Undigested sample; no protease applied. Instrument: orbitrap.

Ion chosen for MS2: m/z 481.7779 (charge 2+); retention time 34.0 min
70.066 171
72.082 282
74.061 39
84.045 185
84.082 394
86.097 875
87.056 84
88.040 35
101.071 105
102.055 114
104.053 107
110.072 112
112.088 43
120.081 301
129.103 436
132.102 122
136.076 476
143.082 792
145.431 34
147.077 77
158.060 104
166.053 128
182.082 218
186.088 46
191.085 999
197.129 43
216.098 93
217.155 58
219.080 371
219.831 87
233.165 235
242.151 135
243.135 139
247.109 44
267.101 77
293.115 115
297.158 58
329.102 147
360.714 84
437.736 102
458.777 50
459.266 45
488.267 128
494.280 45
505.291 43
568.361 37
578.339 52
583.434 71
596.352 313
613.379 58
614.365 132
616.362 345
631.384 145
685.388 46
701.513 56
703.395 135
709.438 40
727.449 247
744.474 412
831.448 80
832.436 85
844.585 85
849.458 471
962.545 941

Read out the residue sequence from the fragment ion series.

Neutral precursor mass: 961.541 Da, from m/z 481.7779 at charge 2+.

Series: y; read from: C-terminus; start: water plus a proton (19.018):
y1 132.102: +113.084 = L/I
y? 631.384: +499.282 = a stretch that the mass alone does not identify
y? 744.474: +113.090 = L/I
Delta mass, final y ion to intact peptide (MH+): 218.07 = possibly A + M(+15.99), or M + S

The b series goes from the N-terminus, and its starting value is a proton (1.007):
b2 219.080: +218.073 = possibly A + M(+15.99), or M + S
b4 488.267: +269.187 = possibly L/I + R
b5 616.362: +128.095 = K
b6 703.395: +87.033 = S
b7 831.448: +128.053 = Q
Subtract the last b ion from the whole peptide (MH+, less water): 113.09 = L/I

Joining the ladders at b 488.267 and y 631.384: 156.10 = R

Sequence with mass gaps: [gap 218.073]LRKSQL. L is written for L/I.

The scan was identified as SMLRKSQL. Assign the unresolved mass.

Gap 218.073 -> SM (218.073)
Whole peptide: calculated 961.538 Da, measured 961.541.

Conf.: confident, 99%
Fragment annotation: 84.045 imm. Q-17 | 84.082 imm. K-17 | 86.097 imm. L/I | 101.071 imm. Q | 104.053 imm. M | 112.088 imm. R-17 | 132.102 y1 | 191.085 a2 | 219.080 b2 | 242.151 y2-18 | 243.135 y2-17 | 488.267 b4 | 613.379 y5-18 | 614.365 y5-17 | 616.362 b5 | 631.384 y5 | 685.388 b6-18 | 703.395 b6 | 727.449 y6-17 | 744.474 y6 | 831.448 b7 | 962.545 prec